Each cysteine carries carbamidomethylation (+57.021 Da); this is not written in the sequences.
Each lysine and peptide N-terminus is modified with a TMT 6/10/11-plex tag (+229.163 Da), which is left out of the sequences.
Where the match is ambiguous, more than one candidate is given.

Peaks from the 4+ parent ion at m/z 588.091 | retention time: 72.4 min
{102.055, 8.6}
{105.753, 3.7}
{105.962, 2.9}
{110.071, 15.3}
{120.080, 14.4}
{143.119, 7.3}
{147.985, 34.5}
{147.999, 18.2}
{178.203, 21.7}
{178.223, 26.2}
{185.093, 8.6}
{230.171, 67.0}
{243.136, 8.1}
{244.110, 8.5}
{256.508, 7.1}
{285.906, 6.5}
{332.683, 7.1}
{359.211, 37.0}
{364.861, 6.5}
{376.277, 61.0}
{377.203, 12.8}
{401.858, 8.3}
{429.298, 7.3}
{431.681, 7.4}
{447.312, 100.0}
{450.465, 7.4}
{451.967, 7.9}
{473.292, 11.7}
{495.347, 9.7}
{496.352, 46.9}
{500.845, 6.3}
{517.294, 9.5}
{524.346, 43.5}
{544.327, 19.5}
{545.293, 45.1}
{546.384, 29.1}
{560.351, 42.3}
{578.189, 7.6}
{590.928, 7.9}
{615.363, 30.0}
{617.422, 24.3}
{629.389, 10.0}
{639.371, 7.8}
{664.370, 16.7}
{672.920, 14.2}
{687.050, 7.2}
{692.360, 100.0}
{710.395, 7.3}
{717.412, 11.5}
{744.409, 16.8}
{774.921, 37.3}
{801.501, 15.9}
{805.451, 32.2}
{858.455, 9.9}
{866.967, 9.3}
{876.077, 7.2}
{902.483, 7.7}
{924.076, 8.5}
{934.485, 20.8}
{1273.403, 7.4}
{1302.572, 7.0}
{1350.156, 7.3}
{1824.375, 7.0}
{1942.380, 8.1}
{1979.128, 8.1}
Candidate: EWFLEAAKDPSAVAK (confidence 99%)
Modified residues: only the fixed ones | Monoisotopic mass: 2348.3349 Da | Explained intensity: 60% | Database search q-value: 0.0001 | Precursor neutral mass: 2348.335 Da
Marked peaks: 102.055 is imm E | 120.080 is imm F | 185.093 is int(PS) | 230.171 is tag ion | 243.136 is int(LE) | 359.211 is b1 | 376.277 is y1 | 447.312 is y2 | 473.292 is int(KD) | 517.294 is a2 | 544.327 is int(AKD) | 545.293 is b2 | 546.384 is y3 | 615.363 is int(AAKD) | 617.422 is y4 | 664.370 is a3 | 672.920 is y9²⁺ | 692.360 is b3 | 717.412 is b8²⁺ | 774.921 is b9²⁺ | 801.501 is y6 | 805.451 is b4 | 858.455 is b11-NH3²⁺ | 866.967 is b11²⁺ | 902.483 is b12²⁺ | 934.485 is b5

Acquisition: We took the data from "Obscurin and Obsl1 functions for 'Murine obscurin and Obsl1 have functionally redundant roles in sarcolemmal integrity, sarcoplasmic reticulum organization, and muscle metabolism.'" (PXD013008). In terms of species, the sample is from Mus musculus. The digest was prepared with trypsin. Instrument used: LTQ Orbitrap Elite. Fragmentation used: HCD.